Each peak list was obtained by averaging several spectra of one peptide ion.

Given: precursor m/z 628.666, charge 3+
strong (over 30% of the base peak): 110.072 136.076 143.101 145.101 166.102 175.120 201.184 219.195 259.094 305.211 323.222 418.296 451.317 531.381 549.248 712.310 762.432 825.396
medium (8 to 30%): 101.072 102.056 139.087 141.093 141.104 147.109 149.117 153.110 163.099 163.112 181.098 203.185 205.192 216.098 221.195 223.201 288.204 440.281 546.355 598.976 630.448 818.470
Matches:
#1 [iTRAQ8plex]-LQTDPTVIYGMGER (99%)
PTMs: an iTRAQ 8-plex tag on the N-terminus
Formula: C75[13C]7H134N21[15N]O26S
Theoretical neutral mass: 1882.9766 Da
Backbone bonds with an ion: 8 of 13
Order not shown by the fragments: T3-D4, P5-V7, G10-M11, G12-E13
Assignments: 101.072 immonium Q, 102.056 immonium E, 136.076 immonium Y, 175.120 y1, 181.098 y3(2+), 305.211 cleaved tag, 418.296 b1, 546.355 b2, 549.248 y5, 712.310 y6, 762.432 b4, 825.396 y7

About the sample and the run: The sample derives from Escherichia coli. Dissociation method: HCD.